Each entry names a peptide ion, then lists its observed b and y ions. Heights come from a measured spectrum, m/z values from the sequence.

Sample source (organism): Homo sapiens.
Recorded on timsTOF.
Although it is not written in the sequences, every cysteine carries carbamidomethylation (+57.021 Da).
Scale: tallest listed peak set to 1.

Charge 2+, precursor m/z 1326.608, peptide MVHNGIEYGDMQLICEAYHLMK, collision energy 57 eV
652.324 [1.00] b6
1601.745 [0.50] b14
944.429 [0.47] b8
762.397 [0.31] y6
528.296 [0.29] y4
1116.478 [0.23] b10
781.366 [0.18] b7
691.360 [0.17] y5

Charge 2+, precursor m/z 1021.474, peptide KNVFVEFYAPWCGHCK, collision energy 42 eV
1325.555 [1.00] y10
717.393 [0.95] b6
588.350 [0.89] b5
944.387 [0.87] y7
1027.525 [0.80] b8
1178.487 [0.69] y9
661.254 [0.68] y5
864.461 [0.60] b7
1015.424 [0.59] y8
1098.562 [0.52] b9

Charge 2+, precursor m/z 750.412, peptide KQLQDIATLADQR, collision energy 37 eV
370.245 [1.00] b3
257.161 [0.97] b2
726.414 [0.93] b6
498.303 [0.69] b4
602.326 [0.68] y5
1371.723 [0.66] y12
1011.583 [0.63] b9
1002.521 [0.60] y9
797.452 [0.55] b7
303.178 [0.53] y2
418.204 [0.53] y3
1197.647 [0.44] b11
703.373 [0.44] y6
1130.580 [0.43] y10
1243.664 [0.41] y11
887.495 [0.40] y8
774.410 [0.39] y7
613.330 [0.38] b5
898.499 [0.32] b8
489.242 [0.30] y4

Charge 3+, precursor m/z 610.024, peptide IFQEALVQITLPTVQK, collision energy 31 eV
786.472 [1.00] y7
572.340 [0.69] y5
589.298 [0.51] b5
702.382 [0.51] b6
518.261 [0.49] b4
389.218 [0.48] b3
685.424 [0.48] y6
374.240 [0.42] y3
801.451 [0.34] b7
899.556 [0.30] y8
1027.615 [0.22] y9

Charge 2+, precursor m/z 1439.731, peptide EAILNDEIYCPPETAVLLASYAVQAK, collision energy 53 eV
766.409 [1.00] y7
1221.546 [0.84] b10
516.314 [0.68] y5
837.446 [0.67] y8
1063.615 [0.63] y10
346.208 [0.62] y3
656.325 [0.60] b6
1233.720 [0.55] y12
679.377 [0.53] y6
950.531 [0.53] y9
427.255 [0.51] b4
1061.515 [0.30] b9
1657.916 [0.27] y16
898.452 [0.24] b8

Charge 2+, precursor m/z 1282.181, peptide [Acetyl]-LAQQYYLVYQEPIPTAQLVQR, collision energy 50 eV
809.383 [1.00] b6
922.467 [0.88] b7
646.320 [0.76] b5
1021.535 [0.67] b8
515.330 [0.59] y4
1542.828 [0.50] y13
1312.657 [0.47] b10
402.246 [0.47] y3
714.426 [0.46] y6
483.256 [0.44] b4
1251.706 [0.41] y11
303.178 [0.39] y2
1441.700 [0.37] b11
912.526 [0.34] y8
1379.764 [0.34] y12
1122.663 [0.33] y10
643.389 [0.26] y5
1184.599 [0.23] b9

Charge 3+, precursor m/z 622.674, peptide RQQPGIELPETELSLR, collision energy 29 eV
944.505 [1.00] y8
472.756 [0.94] y8++
922.510 [0.79] b8
359.708 [0.77] y6++
510.285 [0.75] b9++
718.409 [0.66] y6
809.426 [0.65] b7
488.319 [0.61] y4
375.235 [0.57] y3
405.217 [0.54] b7++
847.452 [0.44] y7
617.362 [0.42] y5
567.300 [0.41] b5
1186.631 [0.35] y10
413.226 [0.23] b3

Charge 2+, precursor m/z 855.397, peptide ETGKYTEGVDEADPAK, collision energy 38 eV
1131.516 [1.00] y11
315.203 [0.64] y3
579.277 [0.61] b5
1030.469 [0.60] y10
901.426 [0.50] y9
501.267 [0.45] y5
1294.580 [0.43] y12
630.309 [0.38] y6
809.368 [0.34] b7
745.336 [0.33] y7
1395.591 [0.28] b13

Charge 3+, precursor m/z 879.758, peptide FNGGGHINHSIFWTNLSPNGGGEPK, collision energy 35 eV
898.437 [1.00] b16++
544.273 [0.61] y6
511.234 [0.48] b10++
641.310 [0.45] b12++
784.873 [0.42] b14++
842.400 [0.37] y9
1170.575 [0.37] y12
734.349 [0.35] b13++
1503.723 [0.33] y14
755.368 [0.31] y8
1131.556 [0.23] y21++
955.484 [0.21] y10

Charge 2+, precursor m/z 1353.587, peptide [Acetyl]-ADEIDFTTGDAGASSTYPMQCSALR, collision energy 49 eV
962.455 [1.00] y8
446.272 [0.85] y4
733.304 [0.47] b6
288.203 [0.45] y2
606.303 [0.43] y5
1471.667 [0.33] y13
1528.688 [0.31] y14
359.240 [0.31] y3
1125.518 [0.29] y9
586.235 [0.24] b5
734.361 [0.23] y6
1107.448 [0.21] b10
1226.566 [0.20] y10
1400.630 [0.18] y12
834.352 [0.18] b7
1393.575 [0.18] b14
471.209 [0.17] b4
1235.506 [0.15] b12
1306.543 [0.14] b13
1313.598 [0.13] y11
1178.485 [0.12] b11